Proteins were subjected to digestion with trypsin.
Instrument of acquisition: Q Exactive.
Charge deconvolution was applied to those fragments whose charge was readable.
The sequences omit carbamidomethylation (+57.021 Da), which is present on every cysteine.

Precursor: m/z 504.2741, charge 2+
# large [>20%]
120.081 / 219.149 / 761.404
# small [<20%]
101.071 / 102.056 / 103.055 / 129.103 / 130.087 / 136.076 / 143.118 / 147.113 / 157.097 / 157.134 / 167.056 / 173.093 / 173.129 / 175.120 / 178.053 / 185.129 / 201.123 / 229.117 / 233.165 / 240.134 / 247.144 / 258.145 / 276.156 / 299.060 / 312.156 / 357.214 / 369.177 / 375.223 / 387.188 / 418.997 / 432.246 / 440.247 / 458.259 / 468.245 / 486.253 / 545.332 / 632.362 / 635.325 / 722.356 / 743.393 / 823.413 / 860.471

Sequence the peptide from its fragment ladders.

The precursor, m/z 504.2741 with charge state 2+, has neutral mass 1006.534 Da.

In the y series, reading runs from the C-terminus and begins at water plus a proton (19.018):
y1 147.113: +128.095 = K
y2 276.156: +129.043 = E
y3 375.223: +99.067 = V
y4 432.246: +57.023 = G
y5 545.332: +113.086 = L/I
y6 632.362: +87.030 = S
y7 761.404: +129.042 = E
y8 860.471: +99.067 = V
From the final y ion to the full peptide (MH+): 147.07 = F

The match is FVESLGVEK (calculated mass 1006.534 Da). Telling L from I takes more than these masses.

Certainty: very high
Peak assignments: 102.056 imm(E) | 120.081 imm(F) | 129.103 y1-H2O | 130.087 y1-NH3 | 147.113 y1 | 157.097 GV internal | 173.129 SL-CO internal | 201.123 SL internal | 219.149 a2 | 229.117 VE internal | 247.144 b2 | 258.145 y2-H2O | 276.156 y2 | 357.214 y3-H2O | 375.223 y3 | 387.188 ESLG internal | 432.246 y4 | 545.332 y5 | 632.362 y6 | 743.393 y7-H2O | 761.404 y7 | 860.471 y8